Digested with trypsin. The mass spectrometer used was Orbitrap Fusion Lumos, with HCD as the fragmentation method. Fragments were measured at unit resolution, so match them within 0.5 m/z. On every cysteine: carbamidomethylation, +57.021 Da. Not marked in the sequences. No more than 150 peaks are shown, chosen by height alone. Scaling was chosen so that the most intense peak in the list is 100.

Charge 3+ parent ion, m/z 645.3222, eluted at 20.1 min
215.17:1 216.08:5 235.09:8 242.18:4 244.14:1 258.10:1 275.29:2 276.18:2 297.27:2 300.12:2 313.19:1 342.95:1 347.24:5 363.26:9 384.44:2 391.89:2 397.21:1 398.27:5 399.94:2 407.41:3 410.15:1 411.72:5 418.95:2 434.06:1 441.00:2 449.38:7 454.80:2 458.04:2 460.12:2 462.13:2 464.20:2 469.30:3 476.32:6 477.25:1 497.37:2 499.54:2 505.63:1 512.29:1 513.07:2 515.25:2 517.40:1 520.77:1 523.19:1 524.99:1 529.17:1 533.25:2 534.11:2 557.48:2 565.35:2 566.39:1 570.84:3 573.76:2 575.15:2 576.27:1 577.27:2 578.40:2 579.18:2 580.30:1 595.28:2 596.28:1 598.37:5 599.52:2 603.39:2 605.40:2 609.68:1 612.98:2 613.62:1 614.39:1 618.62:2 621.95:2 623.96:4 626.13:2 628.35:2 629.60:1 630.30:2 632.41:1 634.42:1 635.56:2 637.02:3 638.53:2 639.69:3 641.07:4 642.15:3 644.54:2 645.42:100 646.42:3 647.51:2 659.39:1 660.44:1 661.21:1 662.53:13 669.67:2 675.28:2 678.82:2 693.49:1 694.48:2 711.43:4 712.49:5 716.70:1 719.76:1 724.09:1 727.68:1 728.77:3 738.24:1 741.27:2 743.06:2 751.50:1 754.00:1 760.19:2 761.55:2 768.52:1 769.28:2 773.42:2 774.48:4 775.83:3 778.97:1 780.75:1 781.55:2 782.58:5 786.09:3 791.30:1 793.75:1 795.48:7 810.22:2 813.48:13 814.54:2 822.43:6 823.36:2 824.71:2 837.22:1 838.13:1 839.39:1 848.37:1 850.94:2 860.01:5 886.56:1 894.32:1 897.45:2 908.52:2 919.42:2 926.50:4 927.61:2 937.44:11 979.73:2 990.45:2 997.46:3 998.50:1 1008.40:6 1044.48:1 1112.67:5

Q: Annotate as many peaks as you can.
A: b3 (216.08); y2 (235.09); b4 (313.19); y3 (363.26); b9-H2O++ (398.27); b9++ (407.41); y7++ (411.72); y4 (476.32); y4 isotope (477.25); b11++ (499.54); b6 (512.29); y5 (605.40); b13++ (637.02); y6 (662.53); b9 (813.48); b9 isotope (814.54); y7 (822.43); y7 isotope (823.36); y16++ (860.01); b10 (926.50); b10 isotope (927.61); y8 (937.44); y9 (1008.40); b12 (1112.67)

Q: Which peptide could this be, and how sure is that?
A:
  SGAPAKTVTIADCGELKSE: 0.99

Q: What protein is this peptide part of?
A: Peptidyl-prolyl cis-trans isomerase 1 (cyn-1, P52009), residues 174 to 192.

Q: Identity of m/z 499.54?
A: m/z 499.54 corresponds to b11++, i.e. the first 11 residues (SGAPAKTVTIA), charge 2+.

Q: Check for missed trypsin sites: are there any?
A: It contains 2, located after K6 and K17.

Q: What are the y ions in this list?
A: y2, y3, y4, y5, y6, y7, y8, y9 and y16.